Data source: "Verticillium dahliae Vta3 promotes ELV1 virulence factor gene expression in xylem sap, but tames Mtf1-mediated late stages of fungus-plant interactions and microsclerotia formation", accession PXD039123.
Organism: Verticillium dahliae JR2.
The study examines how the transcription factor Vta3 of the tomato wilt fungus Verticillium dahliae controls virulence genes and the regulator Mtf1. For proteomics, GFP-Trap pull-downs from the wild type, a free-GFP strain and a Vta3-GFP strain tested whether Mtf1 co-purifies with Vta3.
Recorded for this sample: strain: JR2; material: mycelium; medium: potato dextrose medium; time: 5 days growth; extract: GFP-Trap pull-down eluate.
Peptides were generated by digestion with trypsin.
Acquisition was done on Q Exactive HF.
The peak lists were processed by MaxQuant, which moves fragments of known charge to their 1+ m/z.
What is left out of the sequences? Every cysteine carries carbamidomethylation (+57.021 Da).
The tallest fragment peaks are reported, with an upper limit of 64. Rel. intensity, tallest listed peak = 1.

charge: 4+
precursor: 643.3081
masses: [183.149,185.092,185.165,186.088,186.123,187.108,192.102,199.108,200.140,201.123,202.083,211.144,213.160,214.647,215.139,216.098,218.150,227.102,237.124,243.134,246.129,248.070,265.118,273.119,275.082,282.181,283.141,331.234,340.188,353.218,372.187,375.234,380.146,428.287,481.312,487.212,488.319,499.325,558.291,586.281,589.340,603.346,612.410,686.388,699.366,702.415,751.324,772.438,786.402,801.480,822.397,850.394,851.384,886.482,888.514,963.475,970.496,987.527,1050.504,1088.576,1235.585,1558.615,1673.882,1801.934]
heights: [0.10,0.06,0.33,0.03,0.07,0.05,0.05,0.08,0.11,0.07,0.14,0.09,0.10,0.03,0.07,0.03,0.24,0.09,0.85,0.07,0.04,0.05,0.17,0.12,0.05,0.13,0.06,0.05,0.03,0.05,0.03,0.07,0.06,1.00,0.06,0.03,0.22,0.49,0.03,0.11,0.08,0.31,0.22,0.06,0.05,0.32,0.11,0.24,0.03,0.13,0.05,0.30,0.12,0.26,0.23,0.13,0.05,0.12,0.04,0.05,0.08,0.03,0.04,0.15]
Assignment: TYDGKADVISNASCTTNCLAPLAK
Reliability: near certain
Other candidates: none
PTMs: only the fixed ones
Molecular formula: C107H176N30O39S2
Calculated mass: 2569.2152 Da
Mass error: -4.6 ppm
Cleavages seen: 16 of 23
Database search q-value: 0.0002
Annotation:
ion	m/z
internal PL-28	183.149
internal VI-28	185.165
internal NA	186.088
internal GK	186.123
y2-18	200.140
y2-17	201.123
internal SN	202.083
internal PL	211.144
internal VI	213.160
y4^2	214.647
internal TN	216.098
y2	218.150
a2	237.124
internal SC	248.070
b2	265.118
internal SNA	273.119
internal NC	275.082
internal LAP	282.181
y3	331.234
internal APLA	353.218
internal DGKA	372.187
b3	380.146
y4	428.287
y5	499.325
y6	612.410
b7	751.324
y7	772.438
a8	822.397
b8	850.394
y8	886.482
b9	963.475
y9-17	970.496
y9	987.527
b10	1050.504
y10	1088.576
b12	1235.585